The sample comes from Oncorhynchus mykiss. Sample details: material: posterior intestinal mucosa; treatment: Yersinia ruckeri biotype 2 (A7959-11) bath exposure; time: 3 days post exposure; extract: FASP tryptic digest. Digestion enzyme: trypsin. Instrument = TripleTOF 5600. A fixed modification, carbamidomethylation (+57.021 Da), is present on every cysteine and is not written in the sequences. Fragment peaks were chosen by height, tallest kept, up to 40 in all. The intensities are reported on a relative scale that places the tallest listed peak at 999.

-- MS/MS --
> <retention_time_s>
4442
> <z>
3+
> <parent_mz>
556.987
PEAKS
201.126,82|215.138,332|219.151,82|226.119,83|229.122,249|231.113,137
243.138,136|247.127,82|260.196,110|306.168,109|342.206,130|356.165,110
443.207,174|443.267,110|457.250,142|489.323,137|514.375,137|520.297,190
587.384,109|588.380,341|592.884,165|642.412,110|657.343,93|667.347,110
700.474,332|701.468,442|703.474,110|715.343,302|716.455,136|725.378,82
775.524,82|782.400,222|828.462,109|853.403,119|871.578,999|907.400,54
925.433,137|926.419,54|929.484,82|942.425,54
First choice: LDLPATGDSVLVEVLK [very likely]
Chemical formula: C75H129N17O25; Calculated monoisotopic mass: 1667.9346 Da; Matched intensity: 15%; Cleavages seen: 5 of 15; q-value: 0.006; Order taken from the database: L1-D2, P4-V10, V12-V14, L15-K16
Annotated peaks:
y2 +LK 260.196
y5 +VEV 587.384
y6 +L 700.474
b2 +LD 229.122
b3 +L 342.206
a2 201.126